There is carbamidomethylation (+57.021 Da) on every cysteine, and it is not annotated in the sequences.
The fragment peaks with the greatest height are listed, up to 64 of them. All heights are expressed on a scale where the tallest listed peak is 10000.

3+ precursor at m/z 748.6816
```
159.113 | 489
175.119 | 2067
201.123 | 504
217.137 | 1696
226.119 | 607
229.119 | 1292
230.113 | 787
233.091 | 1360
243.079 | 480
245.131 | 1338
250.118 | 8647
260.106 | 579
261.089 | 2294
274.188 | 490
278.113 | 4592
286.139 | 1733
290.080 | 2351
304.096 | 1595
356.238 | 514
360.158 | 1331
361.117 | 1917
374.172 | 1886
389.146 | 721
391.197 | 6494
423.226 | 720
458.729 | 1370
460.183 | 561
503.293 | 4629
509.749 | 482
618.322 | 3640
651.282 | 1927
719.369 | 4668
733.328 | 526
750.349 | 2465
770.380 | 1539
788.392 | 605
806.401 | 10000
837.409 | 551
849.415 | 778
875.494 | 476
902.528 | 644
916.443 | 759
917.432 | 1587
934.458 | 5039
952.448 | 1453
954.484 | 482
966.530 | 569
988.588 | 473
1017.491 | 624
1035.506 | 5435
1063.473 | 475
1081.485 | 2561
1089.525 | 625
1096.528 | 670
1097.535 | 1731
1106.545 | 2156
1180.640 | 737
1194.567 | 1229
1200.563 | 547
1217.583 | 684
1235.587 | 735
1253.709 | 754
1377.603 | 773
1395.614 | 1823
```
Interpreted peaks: 175.119 = y1 +R, 274.188 = y2 +V, 503.293 = y4 +TQ, 618.322 = y5 +D, 719.369 = y6 +T, 806.401 = y7 +S, 934.458 = y8 +Q, 1035.506 = y9 +T, 1106.545 = y10 +A, 1235.587 = y11 +E, 1395.614 = y12 +C, 278.113 = b2 +NY, 391.197 = b3 +L, 651.282 = b5 +ME, 750.349 = b6 +V, 849.415 = b7 +V, 788.392 = y7-H2O, 916.443 = y8-H2O, 917.432 = y8-NH3, 458.729 = y8-H2O++, 1017.491 = y9-H2O, 509.749 = y9-NH3++, 1089.525 = y10-NH3, 1217.583 = y11-H2O, 1377.603 = y12-H2O, 260.106 = b2-H2O, 261.089 = b2-NH3, 374.172 = b3-NH3, 733.328 = b6-NH3, 250.118 = a2, 201.123 = int EV-CO, 217.137 = int LM-CO, 229.119 = int EV, 230.113 = int TQ, 245.131 = int LM, 290.080 = int CE, 360.158 = int MEV, 361.117 = int CEA, 389.146 = int VCE, 460.183 = int VCEA
Possible peptides:
1. NYLMEVVCEATQSTDTQVR - 0.99
Mods: only the fixed ones
Formula: C92H150N26O35S2
Precursor error: +1.4 ppm
Explained intensity: 80%
Protein match: Importin N-terminal domain-containing protein (NEZAVI_LOCUS460, A0A9P0GZ94)
Precursor neutral mass: 2243.023 Da
Stretches of unproven order: N1-Y2, M4-E5, T16-Q17

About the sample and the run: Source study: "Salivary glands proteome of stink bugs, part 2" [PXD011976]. Sample organism: Nezara viridula. Conditions of this sample: material: salivary glands; sex and stage: mature female; extract: soluble protein extract, trypsin digest. Proteins were subjected to digestion with trypsin. For these measurements the instrument was Q Exactive Plus.